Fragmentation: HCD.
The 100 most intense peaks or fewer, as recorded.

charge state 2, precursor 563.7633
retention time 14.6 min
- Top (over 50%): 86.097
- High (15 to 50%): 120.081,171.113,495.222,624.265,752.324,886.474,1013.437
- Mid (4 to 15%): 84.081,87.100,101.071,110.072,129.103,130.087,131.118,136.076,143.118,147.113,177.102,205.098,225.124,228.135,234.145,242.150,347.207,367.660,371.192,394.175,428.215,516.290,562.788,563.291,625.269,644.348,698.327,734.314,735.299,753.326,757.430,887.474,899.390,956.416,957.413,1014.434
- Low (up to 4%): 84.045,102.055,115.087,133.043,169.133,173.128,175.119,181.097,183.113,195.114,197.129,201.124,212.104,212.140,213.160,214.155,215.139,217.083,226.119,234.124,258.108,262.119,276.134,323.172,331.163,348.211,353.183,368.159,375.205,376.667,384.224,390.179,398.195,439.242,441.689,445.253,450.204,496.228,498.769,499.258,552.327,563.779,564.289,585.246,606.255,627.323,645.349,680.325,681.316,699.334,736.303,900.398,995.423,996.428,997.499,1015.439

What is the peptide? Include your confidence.
LGGFQETC[Carbamidomethyl]SK - 99%

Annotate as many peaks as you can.
86.10 [imm L/I], 1013.44 [y9+], 120.08 [imm F], 624.27 [y5+], 171.11 [b2+], 752.32 [y6+], 495.22 [y4+], 228.14 [b3+], 956.42 [y8+], 129.10 [y1-H2O+], 177.10 [GF-CO internal], 347.21 [a4+], 1014.43 [y9+ M+1], 735.30 [y6-NH3+], 394.18 [y3+], 147.11 [y1+], 101.07 [imm Q], 143.12 [a2+], 84.08 [imm K-NH3], 234.15 [y2+], 957.41 [y8+ M+1], 753.33 [y6+ M+1], 899.39 [y7+], 87.10 [imm L/I M+1], 734.31 [y6-H2O+], 367.66 [y6-H2O++], 130.09 [y1-NH3+], 625.27 [y5+ M+1], 205.10 [GF internal], 606.26 [y5-H2O+], 258.11 [QE internal], 736.30 [y6-NH3+ M+1], 133.04 [imm C(cam)], 84.05 [imm E-H2O], 450.20 [y7++], 496.23 [y4+ M+1], 390.18 [GGFQ internal], 276.13 [FQ internal], 1015.44 [y9+ M+2], 348.21 [a4+ M+1], 900.40 [y7+ M+1], 262.12 [GGF internal], 996.43 [y9-H2O+ M+1], 102.06 [imm E], 375.21 [b4+], 995.42 [y9-H2O+], 441.69 [y7-NH3++], 368.16 [y6-H2O++ M+1], 376.67 [y6++]

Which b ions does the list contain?
b2, b3 and b4.

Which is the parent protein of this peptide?
Guanine nucleotide-binding protein-like 3 (GNL3, Q9BVP2), residues 244 to 253.